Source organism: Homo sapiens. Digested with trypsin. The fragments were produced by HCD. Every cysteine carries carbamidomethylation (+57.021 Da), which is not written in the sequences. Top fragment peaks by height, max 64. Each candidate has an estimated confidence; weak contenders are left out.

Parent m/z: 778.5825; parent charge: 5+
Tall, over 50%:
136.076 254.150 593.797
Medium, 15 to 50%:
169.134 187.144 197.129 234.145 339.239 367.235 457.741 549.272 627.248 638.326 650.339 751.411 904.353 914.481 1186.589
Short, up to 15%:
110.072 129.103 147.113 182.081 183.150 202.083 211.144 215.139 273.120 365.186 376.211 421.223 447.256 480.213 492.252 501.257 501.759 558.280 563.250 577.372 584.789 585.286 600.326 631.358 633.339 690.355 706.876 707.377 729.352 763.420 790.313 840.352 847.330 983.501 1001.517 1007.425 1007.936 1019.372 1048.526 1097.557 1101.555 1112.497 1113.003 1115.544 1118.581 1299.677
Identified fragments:
| m/z | ion |
|---|---|
| 110.072 | imm. H |
| 129.103 | y1-H2O |
| 136.076 | imm. Y |
| 147.113 | y1 |
| 169.134 | internal-PV-CO |
| 183.150 | internal-LP-CO |
| 187.144 | internal-LT-CO |
| 197.129 | internal-PV |
| 202.083 | internal-SN |
| 211.144 | internal-LP |
| 215.139 | internal-LT |
| 234.145 | y2 |
| 254.150 | internal-PVG |
| 273.120 | internal-SNA |
| 365.186 | y3 |
| 367.235 | internal-LPVG |
| 376.211 | b7^2 |
| 421.223 | b4-NH3 |
| 457.741 | b8^2 |
| 480.213 | y4 |
| 492.252 | b5-NH3 |
| 501.257 | b9^2 |
| 549.272 | b10-H2O^2 |
| 558.280 | b10^2 |
| 563.250 | y5-CH4SO |
| 577.372 | internal-PVGLPL |
| 584.789 | b11-H2O^2 |
| 585.286 | b11-NH3^2 |
| 593.797 | b11^2 |
| 627.248 | y5 |
| 631.358 | internal-PLPSHV |
| 638.326 | b6 |
| 650.339 | b12^2 |
| 690.355 | b13-NH3^2 |
| 751.411 | b7 |
| 790.313 | y6 |
| 840.352 | y8-CH4SO |
| 847.330 | y7 |
| 904.353 | y8 |
| 914.481 | b8 |
| 983.501 | b9-H2O |
| 1001.517 | b9 |
| 1007.425 | y19^2 |
| 1019.372 | y9 |
| 1112.497 | y21^2 |
| 1113.003 | y21^2 iso1 |
| 1115.544 | b10 |
| 1186.589 | b11 |
| 1299.677 | b12 |
Candidates:
1. RPPSAELYSNALPVGLPLPSHVSLTGESDGGYM(+15.99)DMSK, 0.98
Formula: C169H266N44O57S2
Monoisotopic mass: 3887.8710 Da
Matched intensity: 84%
Measured neutral mass: 3887.876 Da
Order not fixed by the main ion series: R1-E6, P13-L16, P17-L18, P19-S28